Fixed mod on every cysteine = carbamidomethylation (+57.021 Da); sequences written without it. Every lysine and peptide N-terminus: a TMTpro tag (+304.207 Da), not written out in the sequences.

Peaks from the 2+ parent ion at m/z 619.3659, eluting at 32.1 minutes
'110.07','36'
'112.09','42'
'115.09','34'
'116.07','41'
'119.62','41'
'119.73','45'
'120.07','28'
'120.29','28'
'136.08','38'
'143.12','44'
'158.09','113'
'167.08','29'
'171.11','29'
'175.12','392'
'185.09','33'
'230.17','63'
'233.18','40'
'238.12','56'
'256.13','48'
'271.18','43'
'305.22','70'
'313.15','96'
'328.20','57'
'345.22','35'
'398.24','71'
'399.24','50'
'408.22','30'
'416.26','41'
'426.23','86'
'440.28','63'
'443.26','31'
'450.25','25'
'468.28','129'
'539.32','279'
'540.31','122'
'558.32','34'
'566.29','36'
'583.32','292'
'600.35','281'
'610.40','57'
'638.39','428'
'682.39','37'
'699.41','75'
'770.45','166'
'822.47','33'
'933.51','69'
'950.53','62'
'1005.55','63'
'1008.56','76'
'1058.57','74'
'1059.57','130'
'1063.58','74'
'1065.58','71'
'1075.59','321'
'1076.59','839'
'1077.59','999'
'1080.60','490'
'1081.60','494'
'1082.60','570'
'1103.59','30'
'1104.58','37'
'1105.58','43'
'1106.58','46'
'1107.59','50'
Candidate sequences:
1. YAVPSAGLR 0.99
Modifications: only the fixed ones | Precursor error: +1.7 ppm | Explained intensity: 36% | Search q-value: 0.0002
Assigned peaks:
'110.07','36' ?
'112.09','42' immonium R-NH3
'115.09','34' ?
'116.07','41' ?
'119.62','41' ?
'119.73','45' ?
'120.07','28' ?
'120.29','28' ?
'136.08','38' immonium Y
'143.12','44' ?
'158.09','113' y1-NH3
'167.08','29' ?
'171.11','29' ?
'175.12','392' y1
'185.09','33' ?
'230.17','63' ?
'233.18','40' ?
'238.12','56' int(PSA-H2O)
'256.13','48' int(PSA)
'271.18','43' y2-NH3
'305.22','70' cleaved tag
'313.15','96' int(PSAG)
'328.20','57' y3-NH3
'345.22','35' y3
'398.24','71' ?
'399.24','50' y4-NH3
'408.22','30' ?
'416.26','41' y4
'426.23','86' int(PSAGL)
'440.28','63' a1
'443.26','31' ?
'450.25','25' ?
'468.28','129' b1
'539.32','279' b2
'540.31','122' ?
'558.32','34' ?
'566.29','36' ?
'583.32','292' y6-NH3
'600.35','281' y6
'610.40','57' ?
'638.39','428' b3
'682.39','37' y7-NH3
'699.41','75' y7
'770.45','166' y8
'822.47','33' b5
'933.51','69' ?
'950.53','62' b7
'1005.55','63' ?
'1008.56','76' ?
'1058.57','74' ?
'1059.57','130' ?
'1063.58','74' ?
'1065.58','71' ?
'1075.59','321' ?
'1076.59','839' ?
'1077.59','999' ?
'1080.60','490' ?
'1081.60','494' ?
'1082.60','570' ?
'1103.59','30' ?
'1104.58','37' ?
'1105.58','43' ?
'1106.58','46' ?
'1107.59','50' ?

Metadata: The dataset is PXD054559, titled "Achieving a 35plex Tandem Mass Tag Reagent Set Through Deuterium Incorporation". organism=Homo sapiens. Recorded for this sample: material: cells. The digestion used trypsin. Fragment ions were generated by HCD.